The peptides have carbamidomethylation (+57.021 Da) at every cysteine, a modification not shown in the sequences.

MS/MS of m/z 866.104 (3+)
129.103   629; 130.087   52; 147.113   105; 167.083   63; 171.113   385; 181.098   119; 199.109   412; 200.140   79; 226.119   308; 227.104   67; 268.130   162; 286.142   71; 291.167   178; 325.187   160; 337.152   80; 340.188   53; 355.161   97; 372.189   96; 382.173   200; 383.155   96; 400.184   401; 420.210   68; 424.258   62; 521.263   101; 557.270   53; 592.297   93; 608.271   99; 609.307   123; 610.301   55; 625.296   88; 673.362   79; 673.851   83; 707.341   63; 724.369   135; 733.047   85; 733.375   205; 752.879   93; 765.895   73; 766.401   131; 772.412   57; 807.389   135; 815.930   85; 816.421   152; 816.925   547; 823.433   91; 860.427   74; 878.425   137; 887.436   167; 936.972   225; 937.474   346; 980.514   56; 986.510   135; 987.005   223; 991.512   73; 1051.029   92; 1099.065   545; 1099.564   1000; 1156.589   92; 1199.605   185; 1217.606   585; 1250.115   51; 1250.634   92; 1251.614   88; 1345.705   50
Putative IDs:
#1 PTSNPQVVNEGGAKPELASQATEGSK (prob. 0.99)
Elemental formula: C108H178N32O42; Calculated monoisotopic mass: 2595.2776 Da; Share of listed intensity explained: 82%; Bond coverage: 19 of 25; Taxon: Homo sapiens; Observed mass: 2595.290 Da
Peak assignments:
  129.103 y1-H2O
  130.087 y1-NH3
  147.113 y1
  171.113 a2
  181.098 b2-H2O
  199.109 b2
  200.140 internal AK
  226.119 internal PQ
  227.104 internal PE
  268.130 b3-H2O
  286.142 b3
  291.167 y3
  325.187 internal PQV
  340.188 internal PEL
  372.189 a4
  382.173 b4-H2O
  383.155 b4-NH3
  400.184 b4
  420.210 y4
  424.258 internal PQVV
  521.263 y5
  592.297 y6
  608.271 b6-NH3
  609.307 y12^2+
  625.296 b6
  673.362 y13^2+
  707.341 b7-NH3
  724.369 b7
  765.895 y16^2+
  766.401 y16^2+ M+1
  807.389 y8
  823.433 b8
  860.427 p-NH3^3+
  878.425 y9
  887.436 y18^2+
  936.972 y19^2+
  937.474 b9
  986.510 y20^2+
  987.005 y20^2+ M+1
  991.512 y10
  1099.065 y22^2+
  1099.564 y22^2+ M+1
  1199.605 y24^2+
  1217.606 y12
  1250.115 y25^2+
  1251.614 b13
  1345.705 y13

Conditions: The sample was prepared from Homo sapiens. Conditions of this sample: method: Q Exactive, LC-MS/MS. Digestion: trypsin. MS/MS fragmentation: HCD.